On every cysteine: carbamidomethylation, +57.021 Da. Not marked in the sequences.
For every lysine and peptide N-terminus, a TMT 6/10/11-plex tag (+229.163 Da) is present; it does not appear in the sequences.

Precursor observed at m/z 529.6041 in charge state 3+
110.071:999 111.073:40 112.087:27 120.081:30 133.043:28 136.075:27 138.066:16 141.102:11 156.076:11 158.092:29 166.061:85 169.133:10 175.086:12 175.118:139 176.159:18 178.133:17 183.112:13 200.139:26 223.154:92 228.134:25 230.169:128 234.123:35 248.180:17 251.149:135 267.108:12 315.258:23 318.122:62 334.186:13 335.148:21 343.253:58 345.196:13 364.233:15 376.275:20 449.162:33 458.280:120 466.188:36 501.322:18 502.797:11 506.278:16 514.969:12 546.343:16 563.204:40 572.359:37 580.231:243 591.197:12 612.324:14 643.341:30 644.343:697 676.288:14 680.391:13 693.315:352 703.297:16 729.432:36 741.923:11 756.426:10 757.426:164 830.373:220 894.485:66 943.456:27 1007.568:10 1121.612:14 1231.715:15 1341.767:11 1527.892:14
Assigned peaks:
- 175.12: y1
- 335.15: y2
- 466.19: y3
- 580.23: y4
- 693.32: y5
- 830.37: y6
- 943.46: y7
- 343.25: b1
- 458.28: b2
- 644.34: b4
- 757.43: b5
- 894.49: b6
- 1007.57: b7
- 1121.61: b8
- 158.09: y1-NH3
- 318.12: y2-NH3
- 449.16: y3-NH3
- 563.20: y4-NH3
- 676.29: y5-NH3
- 315.26: a1
- 501.32: a3
- 729.43: a5
- 200.14: internal-LN-CO
- 223.15: internal-IH-CO
- 228.13: internal-LN
- 251.15: internal-IH
- 364.23: internal-IHL
- 110.07: Imm-H
- 112.09: Imm-R-NH3
- 133.04: Imm-C(cam)
- 230.17: cleaved tag
- 111.07: Imm-H M+1
Best candidate: LDADIHLNMCR
Probability: 99%
Modified residues: only the fixed ones
Precursor mass error: -0.2 ppm
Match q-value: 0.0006
Precursor neutral mass: 1585.790 Da
Residues whose order the peaks leave open: A3-D4

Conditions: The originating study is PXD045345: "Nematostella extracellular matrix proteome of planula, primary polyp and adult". Sample species: Nematostella vectensis. Sample conditions: material: decellularized mesoglea (extracellular matrix). enzyme=trypsin. Instrument = Q Exactive.